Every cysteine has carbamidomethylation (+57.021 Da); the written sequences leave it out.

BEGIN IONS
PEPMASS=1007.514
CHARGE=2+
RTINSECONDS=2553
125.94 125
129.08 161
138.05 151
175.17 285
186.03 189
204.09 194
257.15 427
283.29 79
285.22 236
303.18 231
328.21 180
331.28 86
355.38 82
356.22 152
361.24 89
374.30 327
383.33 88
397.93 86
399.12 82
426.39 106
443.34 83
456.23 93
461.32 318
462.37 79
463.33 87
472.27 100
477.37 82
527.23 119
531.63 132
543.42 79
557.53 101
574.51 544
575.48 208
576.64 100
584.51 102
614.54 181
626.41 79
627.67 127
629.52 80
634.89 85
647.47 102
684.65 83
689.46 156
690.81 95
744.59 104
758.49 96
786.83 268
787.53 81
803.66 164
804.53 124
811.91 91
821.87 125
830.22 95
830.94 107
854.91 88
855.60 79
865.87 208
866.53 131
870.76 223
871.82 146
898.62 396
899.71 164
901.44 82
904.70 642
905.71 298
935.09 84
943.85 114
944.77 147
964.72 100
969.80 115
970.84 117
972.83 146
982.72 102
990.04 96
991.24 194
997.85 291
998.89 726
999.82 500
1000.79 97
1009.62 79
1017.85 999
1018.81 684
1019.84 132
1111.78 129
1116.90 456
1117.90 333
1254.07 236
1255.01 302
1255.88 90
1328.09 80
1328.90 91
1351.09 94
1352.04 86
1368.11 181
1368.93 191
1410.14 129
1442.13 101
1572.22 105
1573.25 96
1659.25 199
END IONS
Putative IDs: {"AGGVASGFNHVLTNDLSAQR": 0.99}
Modified residues: none
Molecular formula: C85H136N28O29
Explained intensity: 51%
Bond coverage: 16 of 19
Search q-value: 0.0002
Species: Sus scrofa
Peaks accounted for: [(175.17, "y1 +R"), (303.18, "y2 +Q"), (374.30, "y3 +A"), (461.32, "y4 +S"), (574.51, "y5 +L"), (689.46, "y6 +D"), (803.66, "y7 +N"), (904.70, "y8 +T"), (1017.85, "y9 +L"), (1116.90, "y10 +V"), (627.67, "y11(2+) +H"), (684.65, "y12(2+) +N"), (786.83, "y14(2+) +GF"), (830.22, "y15(2+) +S"), (865.87, "y16(2+) +A"), (943.85, "y18(2+) +GV"), (129.08, "b2 +AG"), (285.22, "b4 +GV"), (443.34, "b6 +AS"), (647.47, "b8 +GF"), (898.62, "b10 +NH"), (997.85, "b11 +V"), (557.53, "y5-NH3"), (629.52, "b8-H2O"), (744.59, "b9-NH3"), (998.89, "precursor-H2O(2+)"), (462.37, "y4 iso1"), (575.48, "y5 iso1"), (899.71, "b10 iso1"), (905.71, "y8 iso1"), (1018.81, "y9 iso1"), (1117.90, "y10 iso1")]

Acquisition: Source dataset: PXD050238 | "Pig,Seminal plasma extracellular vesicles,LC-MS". Source species: Sus scrofa domesticus. Proteomics of seminal plasma extracellular vesicles from boars with extremely high or low sperm motility, to find protein biomarkers related to sperm motility. Twelve boars were studied, six per motility group. Experimental condition: strain: Yorkshire; material: seminal plasma extracellular vesicles; extract: ultracentrifugation-isolated vesicles, urea lysis, FASP trypsin digest. Digestion was done with trypsin. Mass spectrometer: Orbitrap Fusion. Fragmentation method: HCD. Fragment tolerance: 0.5 m/z.